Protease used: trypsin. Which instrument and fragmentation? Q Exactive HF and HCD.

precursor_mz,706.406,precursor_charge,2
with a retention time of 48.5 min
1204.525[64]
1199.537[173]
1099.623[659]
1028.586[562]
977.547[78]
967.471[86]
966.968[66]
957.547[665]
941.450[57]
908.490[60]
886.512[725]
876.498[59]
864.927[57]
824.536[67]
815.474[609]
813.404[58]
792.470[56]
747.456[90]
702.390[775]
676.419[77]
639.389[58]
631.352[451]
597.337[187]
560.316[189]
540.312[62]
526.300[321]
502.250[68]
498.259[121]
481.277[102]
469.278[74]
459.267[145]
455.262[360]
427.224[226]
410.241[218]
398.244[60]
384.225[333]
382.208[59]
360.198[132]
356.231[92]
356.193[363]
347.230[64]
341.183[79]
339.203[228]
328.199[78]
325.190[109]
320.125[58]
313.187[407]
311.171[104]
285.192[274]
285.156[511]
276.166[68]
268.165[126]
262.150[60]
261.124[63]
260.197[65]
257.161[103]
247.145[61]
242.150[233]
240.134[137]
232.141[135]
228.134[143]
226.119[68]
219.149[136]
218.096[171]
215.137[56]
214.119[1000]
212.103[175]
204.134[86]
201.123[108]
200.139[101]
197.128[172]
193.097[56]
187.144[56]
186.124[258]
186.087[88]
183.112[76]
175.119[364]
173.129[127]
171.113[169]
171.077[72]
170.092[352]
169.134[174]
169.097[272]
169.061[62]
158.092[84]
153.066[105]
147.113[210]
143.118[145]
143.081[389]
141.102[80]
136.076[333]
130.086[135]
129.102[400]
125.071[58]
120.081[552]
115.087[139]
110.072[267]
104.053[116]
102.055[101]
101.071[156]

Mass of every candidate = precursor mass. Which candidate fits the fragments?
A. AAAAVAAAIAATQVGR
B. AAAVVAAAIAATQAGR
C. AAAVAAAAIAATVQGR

Option: C; peptide: AAAVAAAAIAATVQGR.

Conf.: 0.99
Ions assigned: {"214.119": "b3", "702.390": "y7", "886.512": "y9", "957.547": "y10", "1099.623": "y12", "815.474": "y8", "1028.586": "y11", "285.156": "internal-VQG", "631.352": "y6", "313.187": "b4", "143.081": "b2", "175.119": "y1", "455.262": "b6", "384.225": "b5", "526.300": "b7", "285.192": "a4", "186.124": "a3", "242.150": "internal-AAV", "560.316": "y5", "597.337": "b8", "171.113": "internal-AV", "101.071": "Q immonium", "143.118": "internal-AV-CO", "459.267": "y4", "228.134": "internal-VQ", "115.087": "a2", "232.141": "y2", "360.198": "y3", "173.129": "internal-TV-CO", "201.123": "internal-TV", "200.139": "internal-VQ-CO", "356.231": "a5", "186.087": "internal-QG", "158.092": "y1-NH3", "183.112": "internal-TV-H2O", "125.071": "b2-H2O"}